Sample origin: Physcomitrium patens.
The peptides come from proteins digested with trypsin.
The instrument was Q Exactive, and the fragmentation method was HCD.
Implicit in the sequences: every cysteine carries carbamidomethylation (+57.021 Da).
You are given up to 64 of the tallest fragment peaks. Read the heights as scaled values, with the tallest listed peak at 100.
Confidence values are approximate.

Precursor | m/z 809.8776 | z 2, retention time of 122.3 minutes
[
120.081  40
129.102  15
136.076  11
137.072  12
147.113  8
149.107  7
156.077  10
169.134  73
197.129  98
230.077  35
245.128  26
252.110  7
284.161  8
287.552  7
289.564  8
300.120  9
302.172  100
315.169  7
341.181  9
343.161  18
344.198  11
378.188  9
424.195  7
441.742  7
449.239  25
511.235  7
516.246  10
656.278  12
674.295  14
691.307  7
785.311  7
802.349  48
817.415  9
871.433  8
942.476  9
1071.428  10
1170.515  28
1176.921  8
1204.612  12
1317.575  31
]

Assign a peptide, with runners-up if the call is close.
1. ATHNSYQPDGVFPVS	0.99

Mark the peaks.
302.172 is y3; 449.239 is y4; 817.415 is y8; 424.195 is b4; 511.235 is b5; 674.295 is b6; 802.349 is b7; 1071.428 is b10; 1170.515 is b11; 1317.575 is b12; 284.161 is y3-H2O; 656.278 is b6-H2O; 785.311 is b7-NH3; 169.134 is int. PV-CO; 197.129 is int. PV; 245.128 is int. FP; 252.110 is int. HN; 344.198 is int. VFP; 516.246 is int. PDGVF; 120.081 is immonium F; 136.076 is immonium Y

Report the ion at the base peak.
m/z 302.172: y3, the last 3 residues (PVS), charge 1+.

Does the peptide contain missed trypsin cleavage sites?
No site was missed.

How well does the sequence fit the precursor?
-1.0 ppm, based on a calculated m/z of 809.8784.